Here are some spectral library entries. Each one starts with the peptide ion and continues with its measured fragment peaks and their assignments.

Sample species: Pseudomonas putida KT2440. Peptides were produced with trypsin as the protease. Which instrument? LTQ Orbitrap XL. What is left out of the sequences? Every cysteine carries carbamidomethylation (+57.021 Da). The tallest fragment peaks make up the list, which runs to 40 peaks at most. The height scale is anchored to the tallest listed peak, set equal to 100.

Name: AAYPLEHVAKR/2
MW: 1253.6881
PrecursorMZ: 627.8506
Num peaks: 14
136.08 80 immonium Y
175.12 15 y1
317.22 2
383.26 17
400.23 2
475.28 100 y8++
555.34 4
556.81 33 y9++
578.81 13
610.38 9 y5
619.82 5
739.42 8 y6
852.50 4 y7
949.56 48 y8
Match confidence: confident, 99%